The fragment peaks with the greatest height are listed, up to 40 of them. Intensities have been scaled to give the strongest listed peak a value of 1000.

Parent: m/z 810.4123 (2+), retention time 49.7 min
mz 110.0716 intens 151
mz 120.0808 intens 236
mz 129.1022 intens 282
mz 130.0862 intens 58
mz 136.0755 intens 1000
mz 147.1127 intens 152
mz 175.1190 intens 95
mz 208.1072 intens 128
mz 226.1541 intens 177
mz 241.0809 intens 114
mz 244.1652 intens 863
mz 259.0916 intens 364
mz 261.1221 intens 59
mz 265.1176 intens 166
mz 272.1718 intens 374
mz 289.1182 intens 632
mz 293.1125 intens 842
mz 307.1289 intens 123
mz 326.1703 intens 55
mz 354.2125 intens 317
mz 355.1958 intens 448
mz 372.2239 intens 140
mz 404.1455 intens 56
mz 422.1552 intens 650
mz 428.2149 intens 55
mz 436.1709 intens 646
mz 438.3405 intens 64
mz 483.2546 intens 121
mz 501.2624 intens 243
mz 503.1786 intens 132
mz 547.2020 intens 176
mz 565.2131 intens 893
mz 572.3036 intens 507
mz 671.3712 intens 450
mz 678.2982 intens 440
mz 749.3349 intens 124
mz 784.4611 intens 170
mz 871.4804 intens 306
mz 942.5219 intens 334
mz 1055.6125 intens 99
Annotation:
| m/z | ion |
|---|---|
| 129.1022 | y1-H2O |
| 130.0862 | y1-NH3 |
| 136.0755 | imm. Y |
| 147.1127 | y1 |
| 226.1541 | y2-H2O |
| 241.0809 | int. EE-H2O |
| 244.1652 | y2 |
| 259.0916 | int. EE |
| 265.1176 | int. YE-CO |
| 289.1182 | b2-H2O |
| 293.1125 | int. YE |
| 307.1289 | b2 |
| 354.2125 | y3-H2O |
| 355.1958 | y3-NH3 |
| 372.2239 | y3 |
| 404.1455 | int. YEE-H2O |
| 422.1552 | int. YEE |
| 428.2149 | int. VAEQ |
| 436.1709 | b3 |
| 483.2546 | y4-H2O |
| 501.2624 | y4 |
| 547.2020 | b4-H2O |
| 565.2131 | b4 |
| 572.3036 | y5 |
| 671.3712 | y6 |
| 678.2982 | b5 |
| 749.3349 | b6 |
| 784.4611 | y7 |
| 871.4804 | y8 |
| 942.5219 | y9 |
| 1055.6125 | y10 |
Peptide: (+42.01)-TYEEIASLVAEQPK - near certain
Elemental formula: C72H114N16O26
Calculated mass: 1618.8090 Da
Precursor mass error: +0.6 ppm
Intensity explained: 89%
Bonds covered: 12 of 13
Protein: Sorting nexin-9 (SNX9, Q9Y5X1)
Location: 470-483
Neutral mass: 1618.810 Da

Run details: Organism: Homo sapiens. Proteins were digested with trypsin. The technique used to fragment the peptides was HCD.